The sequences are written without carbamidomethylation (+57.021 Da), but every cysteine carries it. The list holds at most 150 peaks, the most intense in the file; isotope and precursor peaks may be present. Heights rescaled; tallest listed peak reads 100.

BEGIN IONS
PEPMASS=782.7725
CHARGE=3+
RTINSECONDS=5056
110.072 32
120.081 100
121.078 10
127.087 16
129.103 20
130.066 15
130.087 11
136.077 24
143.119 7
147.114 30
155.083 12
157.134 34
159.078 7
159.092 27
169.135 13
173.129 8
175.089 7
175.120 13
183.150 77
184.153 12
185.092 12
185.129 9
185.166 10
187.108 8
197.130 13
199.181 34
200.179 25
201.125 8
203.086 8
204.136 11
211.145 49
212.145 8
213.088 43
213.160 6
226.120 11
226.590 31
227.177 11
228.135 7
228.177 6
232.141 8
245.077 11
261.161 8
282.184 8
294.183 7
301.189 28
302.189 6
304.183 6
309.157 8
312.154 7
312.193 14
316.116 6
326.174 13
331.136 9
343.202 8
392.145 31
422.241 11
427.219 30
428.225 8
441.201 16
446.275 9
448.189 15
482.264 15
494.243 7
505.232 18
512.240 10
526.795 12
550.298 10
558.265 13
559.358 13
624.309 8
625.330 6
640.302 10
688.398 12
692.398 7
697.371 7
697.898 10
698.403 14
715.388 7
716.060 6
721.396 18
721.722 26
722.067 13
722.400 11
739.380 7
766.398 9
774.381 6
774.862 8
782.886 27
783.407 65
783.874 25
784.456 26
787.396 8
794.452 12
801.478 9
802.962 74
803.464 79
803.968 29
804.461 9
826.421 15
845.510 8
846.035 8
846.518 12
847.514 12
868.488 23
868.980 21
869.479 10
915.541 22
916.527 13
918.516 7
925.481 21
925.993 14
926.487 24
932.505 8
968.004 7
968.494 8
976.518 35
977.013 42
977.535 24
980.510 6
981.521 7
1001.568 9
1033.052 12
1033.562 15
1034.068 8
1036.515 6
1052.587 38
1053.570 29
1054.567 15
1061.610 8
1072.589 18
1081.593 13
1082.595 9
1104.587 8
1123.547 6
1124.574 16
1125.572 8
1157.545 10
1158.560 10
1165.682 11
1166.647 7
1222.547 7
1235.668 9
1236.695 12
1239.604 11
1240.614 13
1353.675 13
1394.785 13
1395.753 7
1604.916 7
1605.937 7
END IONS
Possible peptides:
1. ALPLTDMPLGTAIHNIEITLGR - 0.99
Modifications: none
Monoisotopic mass: 2345.2777 Da
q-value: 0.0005
Protein match: Large ribosomal subunit protein uL2cz/uL2cy (rpl2-A, P56791)
Position in protein: 127-148
Termini: one end was not made by the enzyme
What each peak is: imm. H (110.072) | a2 (157.134) | y1 (175.120) | b2 (185.129) | y2 (232.141) | b3 (282.184) | int(PLT-H2O) (294.183) | int(PLT) (312.193) | int(PLTD) (427.219) | int(PLTD) iso1 (428.225) | y4 (446.275) | y9^2 (526.795) | int(PLTDM) (558.265) | y5 (559.358) | y6 (688.398) | y13^2 (697.898) | y13^2 iso1 (698.403) | y20^3 (721.396) | y7-NH3 (784.456) | y15-NH3^2 (794.452) | y7 (801.478) | y15^2 (802.962) | y15^2 iso1 (803.464) | y15^2 iso2 (803.968) | y16^2 (868.488) | y8 (915.541) | y18-NH3^2 (968.004) | y18^2 (976.518) | y18^2 iso1 (977.013) | y19^2 (1033.052) | y19^2 iso1 (1033.562) | y19^2 iso2 (1034.068) | y9 (1052.587) | y20-H2O^2 (1072.589) | y20^2 (1081.593) | y10 (1165.682) | y11 (1236.695) | y13 (1394.785) | y15 (1604.916)

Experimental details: The sample was prepared from Arabidopsis thaliana. Conditions of this sample: strain: Col-0; genotype: wild type; treatment: 15N metabolic labelling. Proteins were proteolysed with trypsin. Mass spectrometer: Orbitrap Exploris 240. Fragmentation method: HCD.